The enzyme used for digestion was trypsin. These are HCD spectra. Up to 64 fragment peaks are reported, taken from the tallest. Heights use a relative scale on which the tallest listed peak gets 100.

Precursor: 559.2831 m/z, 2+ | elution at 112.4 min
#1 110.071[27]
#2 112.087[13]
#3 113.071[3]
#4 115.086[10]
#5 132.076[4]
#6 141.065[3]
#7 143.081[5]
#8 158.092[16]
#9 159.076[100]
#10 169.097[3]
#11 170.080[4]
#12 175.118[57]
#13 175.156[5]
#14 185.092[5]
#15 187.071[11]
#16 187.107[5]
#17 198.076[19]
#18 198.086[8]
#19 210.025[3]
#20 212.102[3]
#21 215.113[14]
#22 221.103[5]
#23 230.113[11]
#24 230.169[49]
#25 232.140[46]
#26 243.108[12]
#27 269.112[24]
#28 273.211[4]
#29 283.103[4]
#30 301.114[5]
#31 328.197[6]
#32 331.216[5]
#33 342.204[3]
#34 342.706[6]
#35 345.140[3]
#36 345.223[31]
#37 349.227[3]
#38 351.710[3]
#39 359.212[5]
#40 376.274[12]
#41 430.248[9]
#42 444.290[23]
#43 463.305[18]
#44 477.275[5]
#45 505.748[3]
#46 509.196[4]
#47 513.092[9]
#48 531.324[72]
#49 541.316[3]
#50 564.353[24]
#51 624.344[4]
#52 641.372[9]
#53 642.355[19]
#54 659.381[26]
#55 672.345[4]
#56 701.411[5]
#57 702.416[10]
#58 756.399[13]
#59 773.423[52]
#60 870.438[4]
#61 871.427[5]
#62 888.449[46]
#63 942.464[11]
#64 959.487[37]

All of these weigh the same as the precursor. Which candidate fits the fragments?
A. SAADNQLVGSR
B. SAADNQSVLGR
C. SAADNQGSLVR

B. A count of matched b and y ions gives 9 for A, 12 for B and 9 for C.

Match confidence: firm, 99%
Assigned peaks: 175.118 [y1+], 232.140 [y2+], 345.223 [y3+], 444.290 [y4+], 531.324 [y5+], 659.381 [y6+], 773.423 [y7+], 888.449 [y8+], 959.487 [y9+], 159.076 [b2+], 230.113 [b3+], 345.140 [b4+], 158.092 [y1-NH3+], 215.113 [y2-NH3+], 328.197 [y3-NH3+], 641.372 [y6-H2O+], 642.355 [y6-NH3+], 756.399 [y7-NH3+], 870.438 [y8-H2O+], 871.427 [y8-NH3+], 942.464 [y9-NH3+], 141.065 [b2-H2O+], 212.102 [b3-H2O+], 115.086 [int(AA-CO)], 143.081 [int(AA)], 169.097 [int(SV-H2O)], 187.071 [int(AD)], 187.107 [int(SV)], 243.108 [int(NQ)], 301.114 [int(ADN)], 112.087 [immonium R-NH3]